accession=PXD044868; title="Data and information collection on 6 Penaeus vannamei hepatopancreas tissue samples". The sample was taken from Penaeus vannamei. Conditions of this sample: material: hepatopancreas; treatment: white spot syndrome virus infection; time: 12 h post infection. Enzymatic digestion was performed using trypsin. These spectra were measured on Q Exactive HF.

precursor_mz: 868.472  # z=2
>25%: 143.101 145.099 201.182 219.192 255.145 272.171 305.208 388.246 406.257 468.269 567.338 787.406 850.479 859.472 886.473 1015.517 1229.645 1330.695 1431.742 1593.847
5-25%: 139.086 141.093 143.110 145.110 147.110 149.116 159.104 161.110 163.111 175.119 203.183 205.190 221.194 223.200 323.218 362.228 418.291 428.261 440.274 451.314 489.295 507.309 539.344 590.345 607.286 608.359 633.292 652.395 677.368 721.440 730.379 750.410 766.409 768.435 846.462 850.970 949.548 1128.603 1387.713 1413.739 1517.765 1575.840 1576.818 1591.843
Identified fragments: 175.12: y1 +R, 272.17: y2 +P, 428.26: y4 +GV, 730.38: y8, 787.41: y9 +G, 886.47: y10 +V, 1015.52: y11 +E, 1128.60: y12 +L, 1229.65: y13 +T, 1330.70: y14 +T, 406.26: b1 +[+304.2054]-T, 507.31: b2 +T, 608.36: b3 +T, 721.44: b4 +L, 850.48: b5 +E, 949.55: b6 +V, 255.15: y2-NH3, 489.30: b2-H2O, 590.35: b3-H2O, 859.47: precursor-H2O^2
Candidate peptides:
  [+304.2054]-TTTLEVGGGSTGVPR [99%]
Modified residues: an iTRAQ 8-plex tag on the N-terminus
Elemental formula: C66[13C]7H126N21[15N]O26
Share of listed intensity explained: 34%
Cleavages seen: 10 of 14
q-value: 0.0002
Protein match: Putative basement membrane-specific heparan sulfate proteoglycan core protein isoform X11 (C7M84_005268, A0A3R7SUV3)
Protein's organism: Penaeus vannamei
Neutral mass: 1734.929 Da
Order not fixed by the main ion series: G8-T11, G12-V13